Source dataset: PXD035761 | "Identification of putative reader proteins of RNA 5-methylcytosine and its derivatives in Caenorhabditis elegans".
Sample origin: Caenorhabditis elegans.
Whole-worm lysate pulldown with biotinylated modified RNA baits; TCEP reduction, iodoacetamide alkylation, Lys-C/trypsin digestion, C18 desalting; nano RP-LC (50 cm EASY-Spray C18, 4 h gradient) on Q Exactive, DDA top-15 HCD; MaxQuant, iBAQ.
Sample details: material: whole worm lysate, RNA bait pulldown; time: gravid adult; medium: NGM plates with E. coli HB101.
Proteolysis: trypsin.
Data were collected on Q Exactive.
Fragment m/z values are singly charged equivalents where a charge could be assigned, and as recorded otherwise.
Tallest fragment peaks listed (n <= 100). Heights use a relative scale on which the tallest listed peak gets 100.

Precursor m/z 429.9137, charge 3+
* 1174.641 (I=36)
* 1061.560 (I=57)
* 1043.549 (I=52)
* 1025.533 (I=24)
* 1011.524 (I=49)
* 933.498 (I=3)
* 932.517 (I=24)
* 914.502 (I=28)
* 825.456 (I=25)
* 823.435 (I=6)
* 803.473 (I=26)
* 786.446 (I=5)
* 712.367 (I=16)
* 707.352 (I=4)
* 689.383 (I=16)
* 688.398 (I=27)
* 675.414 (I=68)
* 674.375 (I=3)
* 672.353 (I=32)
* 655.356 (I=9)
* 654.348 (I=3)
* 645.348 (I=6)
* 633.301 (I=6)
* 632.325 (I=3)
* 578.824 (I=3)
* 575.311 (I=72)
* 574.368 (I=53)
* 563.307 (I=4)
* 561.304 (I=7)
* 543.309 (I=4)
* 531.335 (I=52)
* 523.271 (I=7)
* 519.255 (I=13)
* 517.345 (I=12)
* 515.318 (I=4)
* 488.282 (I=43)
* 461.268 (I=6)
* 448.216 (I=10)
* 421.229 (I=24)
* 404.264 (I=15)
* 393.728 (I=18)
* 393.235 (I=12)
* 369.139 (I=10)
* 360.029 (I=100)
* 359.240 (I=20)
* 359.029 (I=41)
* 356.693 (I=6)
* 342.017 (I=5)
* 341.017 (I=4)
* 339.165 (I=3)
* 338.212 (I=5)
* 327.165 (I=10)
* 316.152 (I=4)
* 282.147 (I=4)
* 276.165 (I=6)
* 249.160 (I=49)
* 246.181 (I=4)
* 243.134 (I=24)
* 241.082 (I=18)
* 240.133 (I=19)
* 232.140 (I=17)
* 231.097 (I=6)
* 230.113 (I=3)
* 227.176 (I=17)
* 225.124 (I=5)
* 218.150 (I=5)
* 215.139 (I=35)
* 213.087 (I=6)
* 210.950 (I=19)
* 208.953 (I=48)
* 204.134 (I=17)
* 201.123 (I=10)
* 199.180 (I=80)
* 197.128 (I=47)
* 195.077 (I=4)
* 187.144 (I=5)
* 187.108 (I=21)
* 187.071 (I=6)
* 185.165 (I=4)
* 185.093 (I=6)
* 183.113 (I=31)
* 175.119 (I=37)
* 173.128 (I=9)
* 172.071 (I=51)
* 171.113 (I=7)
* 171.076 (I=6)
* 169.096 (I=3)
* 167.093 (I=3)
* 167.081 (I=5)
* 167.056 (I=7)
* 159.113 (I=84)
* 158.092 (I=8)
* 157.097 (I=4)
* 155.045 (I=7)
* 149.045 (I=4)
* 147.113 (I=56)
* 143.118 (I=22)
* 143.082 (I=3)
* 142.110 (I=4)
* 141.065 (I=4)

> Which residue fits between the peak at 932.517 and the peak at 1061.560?
The gap comes to 129.043. The residue that fits is glutamate (E), residue mass 129.043.

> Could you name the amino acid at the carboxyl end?
Lysine [K].

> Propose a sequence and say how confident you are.
LLEEQTGLTRK
Assignment confidence: secure

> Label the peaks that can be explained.
| m/z | ion |
|---|---|
| 147.11 | y1+ |
| 199.18 | a2+ |
| 227.18 | b2+ |
| 338.21 | y6++ |
| 393.24 | y7-H2O++ |
| 393.73 | y7-NH3++ |
| 404.26 | y3+ |
| 517.35 | y4+ |
| 574.37 | y5+ |
| 578.82 | y10-H2O++ |
| 675.41 | y6+ |
| 786.45 | y7-NH3+ |
| 803.47 | y7+ |
| 914.50 | y8-H2O+ |
| 932.52 | y8+ |
| 1043.55 | y9-H2O+ |
| 1061.56 | y9+ |
| 1174.64 | y10+ |

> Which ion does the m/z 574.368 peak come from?
Peak at m/z 574.368, assigned y5+: the last 5 residues (GLTRK), charge 1+.

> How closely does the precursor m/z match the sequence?
Theoretical m/z = 429.9137, thus error = -0.1 ppm.

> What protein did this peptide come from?
WW domain-containing protein (tcer-1, Q95PX7), residues 614 to 624.